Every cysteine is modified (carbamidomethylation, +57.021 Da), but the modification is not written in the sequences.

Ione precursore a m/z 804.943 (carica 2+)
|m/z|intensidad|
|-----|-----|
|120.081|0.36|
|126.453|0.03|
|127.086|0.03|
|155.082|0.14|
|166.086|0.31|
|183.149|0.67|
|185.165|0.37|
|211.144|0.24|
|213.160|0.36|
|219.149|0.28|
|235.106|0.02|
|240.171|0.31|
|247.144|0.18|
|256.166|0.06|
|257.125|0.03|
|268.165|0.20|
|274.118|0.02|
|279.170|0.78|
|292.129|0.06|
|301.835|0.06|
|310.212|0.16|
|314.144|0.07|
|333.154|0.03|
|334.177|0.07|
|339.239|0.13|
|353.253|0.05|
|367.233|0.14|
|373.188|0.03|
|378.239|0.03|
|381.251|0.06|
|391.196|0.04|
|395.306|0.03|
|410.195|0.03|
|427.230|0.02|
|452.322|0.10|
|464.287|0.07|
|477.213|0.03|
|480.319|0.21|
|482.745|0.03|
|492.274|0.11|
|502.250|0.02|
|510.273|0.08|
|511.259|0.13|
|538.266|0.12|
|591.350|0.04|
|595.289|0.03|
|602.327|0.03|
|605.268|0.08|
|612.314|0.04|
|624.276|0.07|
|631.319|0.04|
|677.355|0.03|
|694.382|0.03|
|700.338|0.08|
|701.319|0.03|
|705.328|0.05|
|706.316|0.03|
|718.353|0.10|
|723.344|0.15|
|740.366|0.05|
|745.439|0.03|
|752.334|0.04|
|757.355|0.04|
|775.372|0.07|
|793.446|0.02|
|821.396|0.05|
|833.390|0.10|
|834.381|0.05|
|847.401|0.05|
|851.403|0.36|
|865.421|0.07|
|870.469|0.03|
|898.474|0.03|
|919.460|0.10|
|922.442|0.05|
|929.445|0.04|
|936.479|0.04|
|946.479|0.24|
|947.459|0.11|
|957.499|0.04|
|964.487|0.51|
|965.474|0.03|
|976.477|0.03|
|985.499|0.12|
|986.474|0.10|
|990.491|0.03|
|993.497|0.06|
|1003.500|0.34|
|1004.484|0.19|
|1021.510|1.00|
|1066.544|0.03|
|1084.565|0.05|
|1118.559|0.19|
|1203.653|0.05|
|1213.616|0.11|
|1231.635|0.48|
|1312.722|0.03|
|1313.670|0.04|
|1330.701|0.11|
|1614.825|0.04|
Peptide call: VFSGFGQQLGPIVLF
Chance of being right: 99%
Modified residues: none
Molecular formula: C79H117N17O19
Calculated mass: 1607.8712 Da
Species: Sordaria macrospora
Ions assigned:
120.081  immonium F
127.086  int GP-CO
155.082  int GP
166.086  y1
183.149  int PI-CO
185.165  int IV-CO
211.144  int PI
213.160  int IV
219.149  a2
235.106  int FS
247.144  b2
257.125  int QQ
268.165  int LGP
274.118  int FSG-H2O
279.170  y2
292.129  int FSG
310.212  int PIV
314.144  int GQQ
333.154  int FGQ
334.177  b3
367.233  int GPIV
373.188  b4-H2O
378.239  y3
381.251  int LGPI
391.196  b4
427.230  int GQQL
510.273  a5
538.266  b5
595.289  b6
705.328  b7-H2O
706.316  b7-NH3
723.344  b7
833.390  b8-H2O
834.381  b8-NH3
851.403  b8
946.479  b9-H2O
947.459  b9-NH3
964.487  b9
1003.500  b10-H2O
1004.484  b10-NH3
1021.510  b10
1118.559  b11
1203.653  a12
1231.635  b12
1312.722  b13-H2O
1313.670  b13-NH3
1330.701  b13

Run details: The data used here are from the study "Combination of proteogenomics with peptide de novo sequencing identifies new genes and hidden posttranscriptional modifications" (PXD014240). Sample organism: Sordaria macrospora. Recorded for this sample: strain: R19027 (wild type); genotype: wild type; genome: PRJNA391581; material: mycelium; time: 7 days; medium: BMM liquid medium; method: trypsin digestion, pH 8. Peptides were generated by digestion with trypsin.